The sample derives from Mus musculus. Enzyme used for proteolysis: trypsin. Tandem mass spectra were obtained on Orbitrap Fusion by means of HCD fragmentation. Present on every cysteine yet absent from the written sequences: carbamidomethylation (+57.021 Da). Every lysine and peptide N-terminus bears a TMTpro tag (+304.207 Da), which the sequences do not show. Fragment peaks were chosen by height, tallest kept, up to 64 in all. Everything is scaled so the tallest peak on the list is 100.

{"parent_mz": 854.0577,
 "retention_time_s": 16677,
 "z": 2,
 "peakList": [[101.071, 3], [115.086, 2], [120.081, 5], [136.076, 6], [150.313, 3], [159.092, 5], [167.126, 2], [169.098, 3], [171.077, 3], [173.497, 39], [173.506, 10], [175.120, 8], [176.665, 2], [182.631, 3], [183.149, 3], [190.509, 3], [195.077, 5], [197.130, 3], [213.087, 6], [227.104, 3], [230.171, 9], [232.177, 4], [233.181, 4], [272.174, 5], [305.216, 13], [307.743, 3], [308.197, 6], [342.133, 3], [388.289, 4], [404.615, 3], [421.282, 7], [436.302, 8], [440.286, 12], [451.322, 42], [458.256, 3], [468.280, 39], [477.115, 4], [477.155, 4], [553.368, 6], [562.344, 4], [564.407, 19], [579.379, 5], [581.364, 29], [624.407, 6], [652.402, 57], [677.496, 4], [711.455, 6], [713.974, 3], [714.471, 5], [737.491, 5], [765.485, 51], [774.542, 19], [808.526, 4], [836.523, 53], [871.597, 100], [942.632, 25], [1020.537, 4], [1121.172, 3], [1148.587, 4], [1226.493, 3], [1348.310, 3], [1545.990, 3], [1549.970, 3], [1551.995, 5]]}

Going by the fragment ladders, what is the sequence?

The precursor at m/z 854.0577, charge 2+, has a neutral mass of 1706.101 Da.

Reading the y ions from the C-terminus, with water plus a proton (19.018) as the start:
y1 451.322: +432.304 = K(+304.21)
y2 564.407: +113.085 = L/I
y3 677.496: +113.089 = L/I
y4 774.542: +97.046 = P
y5 871.597: +97.055 = P
y6 942.632: +71.035 = A
From the final y ion to the full peptide (MH+): 764.48 = an unread stretch

Starting from a proton (1.007), the b series reads from the N-terminus:
b1 468.280: +467.273 = Y with the terminal +304.21
b2 581.364: +113.084 = L/I
b3 652.402: +71.038 = A
b4 765.485: +113.083 = L/I
b5 836.523: +71.038 = A

Matched peptide: YLAIAPPIIK. Calculated mass: 1706.099 Da. The masses do not tell L from I, so that choice is not read from the ladders.

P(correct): 99%
Annotated peaks:
imm Y: 136.076
int AP: 169.098
whole tag: 305.216
int PPI: 308.197
int PPII: 421.282
y5^2+: 436.302
a1: 440.286
y1: 451.322
b1: 468.280
a2: 553.368
y2: 564.407
b2: 581.364
a3: 624.407
b3: 652.402
y3: 677.496
a4: 737.491
b4: 765.485
y4: 774.542
a5: 808.526
b5: 836.523
y5: 871.597
y6: 942.632